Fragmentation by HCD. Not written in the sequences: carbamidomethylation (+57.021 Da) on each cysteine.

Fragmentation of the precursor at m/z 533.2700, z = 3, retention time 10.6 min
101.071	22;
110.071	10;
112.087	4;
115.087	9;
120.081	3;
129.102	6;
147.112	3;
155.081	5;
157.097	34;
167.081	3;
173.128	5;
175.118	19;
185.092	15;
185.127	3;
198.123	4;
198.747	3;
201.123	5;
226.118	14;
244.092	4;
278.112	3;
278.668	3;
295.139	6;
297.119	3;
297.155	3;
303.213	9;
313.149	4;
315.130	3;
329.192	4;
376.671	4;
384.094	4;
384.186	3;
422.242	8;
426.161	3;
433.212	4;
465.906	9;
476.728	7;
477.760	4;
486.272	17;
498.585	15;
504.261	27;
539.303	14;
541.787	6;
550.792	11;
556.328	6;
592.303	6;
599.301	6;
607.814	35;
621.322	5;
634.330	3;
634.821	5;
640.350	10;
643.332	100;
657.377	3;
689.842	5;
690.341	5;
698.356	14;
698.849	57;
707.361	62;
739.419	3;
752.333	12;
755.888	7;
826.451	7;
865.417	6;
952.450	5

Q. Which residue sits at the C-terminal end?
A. R, that is, arginine.

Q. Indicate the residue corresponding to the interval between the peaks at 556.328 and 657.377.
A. Peak-to-peak difference 101.049; matches threonine (T), residue mass 101.048.

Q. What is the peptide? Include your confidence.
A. SPQANEQSVTPQRR - 99%

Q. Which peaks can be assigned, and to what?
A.
m/z 101.071: immonium Q
m/z 112.087: immonium R-NH3
m/z 157.097: a2
m/z 167.081: b2-H2O
m/z 173.128: internal VT-CO
m/z 175.118: y1
m/z 185.092: b2
m/z 198.123: internal PQ-CO
m/z 201.123: internal VT
m/z 226.118: internal PQ
m/z 244.092: internal NE
m/z 278.668: y4++
m/z 295.139: b3-H2O
m/z 297.119: internal ANE-H2O
m/z 297.155: internal PQA
m/z 313.149: b3
m/z 315.130: internal ANE
m/z 329.192: y5++
m/z 384.186: b4
m/z 422.242: y7++
m/z 477.760: y8-NH3++
m/z 486.272: y8++
m/z 504.261: y13+++
m/z 539.303: y4-NH3
m/z 541.787: y9-H2O++
m/z 550.792: y9++
m/z 556.328: y4
m/z 599.301: y10-NH3++
m/z 607.814: y10++
m/z 634.330: y11-H2O++
m/z 634.821: y11-NH3++
m/z 640.350: y5-NH3
m/z 643.332: y11++
m/z 657.377: y5
m/z 698.356: y12-H2O++
m/z 698.849: y12-NH3++
m/z 707.361: y12++
m/z 739.419: y6-NH3
m/z 755.888: y13++
m/z 826.451: y7-NH3